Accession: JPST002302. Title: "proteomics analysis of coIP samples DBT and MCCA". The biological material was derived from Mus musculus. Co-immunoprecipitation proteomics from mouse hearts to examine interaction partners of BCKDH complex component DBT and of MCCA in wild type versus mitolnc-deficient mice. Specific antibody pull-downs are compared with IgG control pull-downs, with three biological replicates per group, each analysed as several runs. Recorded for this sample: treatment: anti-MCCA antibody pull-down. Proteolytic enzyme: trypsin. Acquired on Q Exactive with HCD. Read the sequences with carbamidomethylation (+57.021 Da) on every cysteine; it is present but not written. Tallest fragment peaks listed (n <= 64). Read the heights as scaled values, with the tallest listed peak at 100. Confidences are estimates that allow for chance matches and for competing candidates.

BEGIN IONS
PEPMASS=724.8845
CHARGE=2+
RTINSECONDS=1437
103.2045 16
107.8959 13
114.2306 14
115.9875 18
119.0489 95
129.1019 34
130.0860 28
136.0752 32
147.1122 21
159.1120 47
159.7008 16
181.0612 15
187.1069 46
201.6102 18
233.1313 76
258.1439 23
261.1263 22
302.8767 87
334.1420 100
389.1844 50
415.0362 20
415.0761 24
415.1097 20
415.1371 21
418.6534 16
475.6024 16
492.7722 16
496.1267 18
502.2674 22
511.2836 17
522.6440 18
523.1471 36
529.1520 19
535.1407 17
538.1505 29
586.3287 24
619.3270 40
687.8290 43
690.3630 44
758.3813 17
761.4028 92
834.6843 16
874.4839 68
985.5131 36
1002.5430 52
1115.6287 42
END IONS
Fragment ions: b3+ at 334.1420, y7+ at 761.4028, int(M[+15.9949]L-CO) at 233.1313, y8+ at 874.4839, y9+ at 1002.5430, int(M[+15.9949]LQ) at 389.1844, a2+ at 159.1120, b2+ at 187.1069, y6+ at 690.3630, y10+ at 1115.6287, y5+ at 619.3270, y9-NH3+ at 985.5131, y1-H2O+ at 129.1019, y1-NH3+ at 130.0860, y2-H2O+ at 258.1439, int(M[+15.9949]L) at 261.1263, int(M[+15.9949]LQI) at 502.2674, y1+ at 147.1122, b5-CH4SO+ at 511.2836, y9-H2O++ at 492.7722
Candidate: SVM[+15.9949]LQIAATELEK 0.99
PTMs: oxidation on M3 | Error: -3.3 ppm | Backbone bonds with an ion: 8 of 12 | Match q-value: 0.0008 | Protein match: Troponin I, fast skeletal muscle (Tnni2, P13412) | Species: Mus musculus | Neutral mass: 1447.754 Da | Residues whose order the peaks leave open: S1-V2, T9-E12